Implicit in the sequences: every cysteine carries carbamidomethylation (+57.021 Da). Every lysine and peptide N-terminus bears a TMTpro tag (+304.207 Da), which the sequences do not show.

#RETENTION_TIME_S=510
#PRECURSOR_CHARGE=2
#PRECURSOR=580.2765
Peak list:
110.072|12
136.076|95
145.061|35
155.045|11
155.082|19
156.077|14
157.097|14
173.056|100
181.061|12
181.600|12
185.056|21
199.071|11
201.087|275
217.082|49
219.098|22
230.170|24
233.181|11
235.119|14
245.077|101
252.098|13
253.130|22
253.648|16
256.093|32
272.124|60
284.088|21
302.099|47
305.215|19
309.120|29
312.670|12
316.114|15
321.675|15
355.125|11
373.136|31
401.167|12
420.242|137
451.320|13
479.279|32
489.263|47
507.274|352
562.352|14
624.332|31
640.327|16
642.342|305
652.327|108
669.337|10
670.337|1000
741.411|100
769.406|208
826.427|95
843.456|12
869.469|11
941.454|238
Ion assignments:
m/z 136.08: imm Y
m/z 145.06: int. GD-CO
m/z 157.10: int. VG
m/z 173.06: int. GD
m/z 201.09: y2-H2O
m/z 217.08: int. DE-CO
m/z 219.10: y2
m/z 245.08: int. DE
m/z 272.12: int. VGD
m/z 284.09: int. GDE-H2O
m/z 302.10: int. GDE
m/z 305.22: cleaved tag
m/z 316.11: y3-H2O
m/z 373.14: y4-H2O
m/z 401.17: int. VGDE
m/z 420.24: b1
m/z 479.28: a2
m/z 489.26: b2-H2O
m/z 507.27: b2
m/z 642.34: a3
m/z 652.33: b3-H2O
m/z 670.34: b3
m/z 741.41: a4
m/z 769.41: b4
m/z 826.43: b5
m/z 941.45: b6
Proposed peptide: DSYVGDEA
How sure: near certain
PTMs: only the fixed ones; Formula: C43[13C]7H75N9[15N]2O20; Explained intensity: 89%; Termini: one end was not made by the enzyme; Order not shown by the fragments: E7-A8

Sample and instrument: In terms of species, the sample is from Mus musculus. The sample: multiplex: pooled TMTpro-16plex channels of mixed experimental conditions. Proteins were subjected to digestion with trypsin. For these measurements the instrument was Orbitrap Eclipse and fragmentation was done by HCD.